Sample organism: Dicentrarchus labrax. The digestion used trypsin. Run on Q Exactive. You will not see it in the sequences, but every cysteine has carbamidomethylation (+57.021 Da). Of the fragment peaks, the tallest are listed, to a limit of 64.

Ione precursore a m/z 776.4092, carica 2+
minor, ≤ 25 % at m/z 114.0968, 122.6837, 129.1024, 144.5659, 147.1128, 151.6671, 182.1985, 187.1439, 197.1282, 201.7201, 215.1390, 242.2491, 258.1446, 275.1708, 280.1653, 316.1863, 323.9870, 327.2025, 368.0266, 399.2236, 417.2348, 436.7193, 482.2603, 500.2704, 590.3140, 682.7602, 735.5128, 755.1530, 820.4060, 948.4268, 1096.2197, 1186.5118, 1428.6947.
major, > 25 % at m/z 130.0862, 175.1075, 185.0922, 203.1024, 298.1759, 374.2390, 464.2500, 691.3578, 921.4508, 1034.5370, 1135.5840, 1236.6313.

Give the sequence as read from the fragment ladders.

The precursor has m/z 776.4092 and charge 2+, which gives a neutral mass of 1550.804 Da.

The y-ion series, read from the C-terminus, with a start of 19.018 (water plus a proton):
y1 147.1128: +128.0950 = K
y2 275.1708: +128.0580 = Q
y3 374.2390: +99.0682 = V
y5 590.3140: +216.0750 = a gap that fits D + T, or E + S (order open)
y6 691.3578: +101.0438 = T
y7 820.4060: +129.0482 = E
y8 921.4508: +101.0448 = T
y9 1034.5370: +113.0862 = L/I
y10 1135.5840: +101.0470 = T
y11 1236.6313: +101.0473 = T
From the last y ion to the whole peptide (MH+): 315.18 = a stretch that the mass alone does not identify

Series: b; read from: N-terminus; start: a proton (1.007):
b2 203.1024: +202.0951 = a gap that fits A + M, or T + T (order open)
b3 316.1863: +113.0839 = L/I
b4 417.2348: +101.0485 = T

Partial sequence: <202.0951>LTTLTET<216.0750>VQK. L stands for leucine or isoleucine, which have the same mass.

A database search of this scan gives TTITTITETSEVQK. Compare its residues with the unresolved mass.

202.0951 = TT (calculated 202.095)
216.0750 = SE (calculated 216.075)
Peptide mass: 1550.804 Da (calculated).

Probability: 0.99
Identified fragments: 129.1024 [y1-H2O], 130.0862 [y1-NH3], 147.1128 [y1], 175.1075 [a2], 185.0922 [b2-H2O], 187.1439 [internal TI-CO], 197.1282 [internal TI-H2O], 203.1024 [b2], 215.1390 [internal TI], 258.1446 [y2-NH3], 275.1708 [y2], 298.1759 [b3-H2O], 316.1863 [b3], 374.2390 [y3], 399.2236 [b4-H2O], 417.2348 [b4], 500.2704 [b5-H2O], 590.3140 [y5], 691.3578 [y6], 820.4060 [y7], 921.4508 [y8], 1034.5370 [y9], 1135.5840 [y10], 1236.6313 [y11]